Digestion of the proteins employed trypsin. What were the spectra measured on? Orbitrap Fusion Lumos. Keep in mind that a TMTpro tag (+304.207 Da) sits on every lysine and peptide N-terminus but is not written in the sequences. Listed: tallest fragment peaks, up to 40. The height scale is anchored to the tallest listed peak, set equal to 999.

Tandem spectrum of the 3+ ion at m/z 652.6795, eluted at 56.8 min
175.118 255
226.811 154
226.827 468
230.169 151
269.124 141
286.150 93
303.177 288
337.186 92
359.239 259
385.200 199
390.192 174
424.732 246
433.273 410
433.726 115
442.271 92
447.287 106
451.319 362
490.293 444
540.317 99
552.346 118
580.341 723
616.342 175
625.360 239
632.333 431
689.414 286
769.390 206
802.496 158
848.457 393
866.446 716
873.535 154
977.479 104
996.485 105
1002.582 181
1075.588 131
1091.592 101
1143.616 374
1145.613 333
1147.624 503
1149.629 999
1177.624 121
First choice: QFPNGIEPHGTDALR
Est. probability: 0.99
Formula: C80[13C]7H135N23[15N]2O26
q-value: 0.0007
Interpreted peaks: {"580.341": "b2", "866.446": "y8", "632.333": "y6", "433.273": "b1", "848.457": "b5", "359.239": "y3", "175.118": "y1", "769.390": "y7", "385.200": "y7++", "269.124": "int. PNG", "552.346": "a2", "433.726": "y8++", "977.479": "y9-H2O"}
Likely interfering peptide: AALELAEQR (2+, m/z 652.88): y2 303.177, b2 447.287, y5 616.342, b4 689.414, b5 802.496, b6 873.535, b7 1002.582